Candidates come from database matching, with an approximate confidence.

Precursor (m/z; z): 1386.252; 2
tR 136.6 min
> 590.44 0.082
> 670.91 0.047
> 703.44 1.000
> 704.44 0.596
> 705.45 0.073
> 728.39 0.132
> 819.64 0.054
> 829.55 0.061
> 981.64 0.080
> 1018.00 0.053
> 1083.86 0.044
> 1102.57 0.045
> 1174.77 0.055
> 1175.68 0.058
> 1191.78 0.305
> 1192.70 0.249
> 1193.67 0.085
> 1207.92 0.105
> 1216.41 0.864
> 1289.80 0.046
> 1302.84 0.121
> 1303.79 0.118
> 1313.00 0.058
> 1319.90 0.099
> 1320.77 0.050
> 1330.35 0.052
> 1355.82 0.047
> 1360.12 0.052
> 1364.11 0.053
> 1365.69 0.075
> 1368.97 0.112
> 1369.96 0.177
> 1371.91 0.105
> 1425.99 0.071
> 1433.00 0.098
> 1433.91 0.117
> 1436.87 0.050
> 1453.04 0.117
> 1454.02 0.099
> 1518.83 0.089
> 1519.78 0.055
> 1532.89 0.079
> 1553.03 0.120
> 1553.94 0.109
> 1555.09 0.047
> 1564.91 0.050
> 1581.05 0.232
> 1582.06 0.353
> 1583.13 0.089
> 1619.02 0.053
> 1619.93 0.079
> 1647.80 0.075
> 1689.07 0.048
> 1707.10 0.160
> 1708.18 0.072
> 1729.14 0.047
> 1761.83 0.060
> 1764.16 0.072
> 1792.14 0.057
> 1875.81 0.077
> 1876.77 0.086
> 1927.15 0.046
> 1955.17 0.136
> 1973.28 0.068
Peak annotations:
* 590.44 = y6
* 703.44 = y7
* 704.44 = y7 isotope
* 728.39 = b6
* 981.64 = y9
* 1174.77 = y11-NH3
* 1191.78 = y11
* 1192.70 = y11 isotope
* 1302.84 = y12-NH3
* 1303.79 = y12-NH3 isotope
* 1319.90 = y12
* 1320.77 = y12 isotope
* 1433.00 = y13
* 1453.04 = b13
* 1454.02 = b13 isotope
* 1553.03 = a14
* 1581.05 = b14
* 1619.02 = y15
* 1689.07 = y16-NH3
Match: LVEMVRPQLSSVIQPLYDIGAVGMR
Conf.: 0.90
Elemental formula: C123H207N33O35S2; Calculated mass: 2770.4874 Da; Backbone bonds with an ion: 8 of 24

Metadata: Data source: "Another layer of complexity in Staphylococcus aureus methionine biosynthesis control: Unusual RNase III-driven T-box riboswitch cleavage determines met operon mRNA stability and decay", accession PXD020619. The sample was sourced from Staphylococcus aureus subsp. aureus str. Newman. Recorded for this sample: strain: Newman; material: cells; medium: chemically defined medium without methionine; treatment: methionine addition after methionine deprivation; dose: 10 mM methionine; time: 240 min after methionine addition; method: Orbitrap Elite, label-free. Digestion: trypsin. Fragmentation | CID. Fragments were measured at unit resolution, so match them within 0.5 m/z.